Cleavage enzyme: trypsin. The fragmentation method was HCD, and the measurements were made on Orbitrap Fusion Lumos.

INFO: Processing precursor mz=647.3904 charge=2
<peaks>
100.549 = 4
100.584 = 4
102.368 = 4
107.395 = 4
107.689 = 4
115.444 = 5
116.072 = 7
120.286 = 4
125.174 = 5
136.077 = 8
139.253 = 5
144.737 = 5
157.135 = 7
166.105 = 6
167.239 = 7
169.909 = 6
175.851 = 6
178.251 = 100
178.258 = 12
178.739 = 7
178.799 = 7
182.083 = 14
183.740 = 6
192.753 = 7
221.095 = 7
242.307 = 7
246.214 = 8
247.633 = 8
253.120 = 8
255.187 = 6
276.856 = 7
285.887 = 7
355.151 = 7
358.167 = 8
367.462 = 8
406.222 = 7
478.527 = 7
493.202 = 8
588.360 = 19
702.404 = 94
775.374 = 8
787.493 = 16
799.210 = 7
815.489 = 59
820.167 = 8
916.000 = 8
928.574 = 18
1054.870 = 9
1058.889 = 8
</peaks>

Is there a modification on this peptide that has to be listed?
Yes. Modification(s): a TMT 6/10/11-plex tag on the N-terminus.

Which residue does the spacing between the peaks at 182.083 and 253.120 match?
It works out to 71.037, which fits alanine (A) (residue mass 71.037).

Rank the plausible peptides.
(+229.16)-TVGTNLLLAY
How sure: very strong, 99%
Next best: none

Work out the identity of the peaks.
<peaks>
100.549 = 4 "unassigned"
100.584 = 4 "unassigned"
102.368 = 4 "unassigned"
107.395 = 4 "unassigned"
107.689 = 4 "unassigned"
115.444 = 5 "unassigned"
116.072 = 7 "unassigned"
120.286 = 4 "unassigned"
125.174 = 5 "unassigned"
136.077 = 8 "Imm-Y"
139.253 = 5 "unassigned"
144.737 = 5 "unassigned"
157.135 = 7 "unassigned"
166.105 = 6 "unassigned"
167.239 = 7 "unassigned"
169.909 = 6 "unassigned"
175.851 = 6 "unassigned"
178.251 = 100 "unassigned"
178.258 = 12 "unassigned"
178.739 = 7 "unassigned"
178.799 = 7 "unassigned"
182.083 = 14 "y1"
183.740 = 6 "unassigned"
192.753 = 7 "unassigned"
221.095 = 7 "unassigned"
242.307 = 7 "unassigned"
246.214 = 8 "unassigned"
247.633 = 8 "unassigned"
253.120 = 8 "y2"
255.187 = 6 "unassigned"
276.856 = 7 "unassigned"
285.887 = 7 "unassigned"
355.151 = 7 "unassigned"
358.167 = 8 "unassigned"
367.462 = 8 "unassigned"
406.222 = 7 "unassigned"
478.527 = 7 "unassigned"
493.202 = 8 "unassigned"
588.360 = 19 "b4"
702.404 = 94 "b5"
775.374 = 8 "unassigned"
787.493 = 16 "a6"
799.210 = 7 "unassigned"
815.489 = 59 "b6"
820.167 = 8 "unassigned"
916.000 = 8 "unassigned"
928.574 = 18 "b7"
1054.870 = 9 "unassigned"
1058.889 = 8 "unassigned"
</peaks>

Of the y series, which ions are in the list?
y1 and y2.

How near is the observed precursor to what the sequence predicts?
We calculate m/z 647.3844, so the error is +9.2 ppm.

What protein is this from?
DNA mismatch repair protein MutS domain protein (Dhaf_3595, B8FQS5), residues 446 to 455.

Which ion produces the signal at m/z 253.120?
m/z 253.120 is y2: the last 2 residues (AY), charge 1+.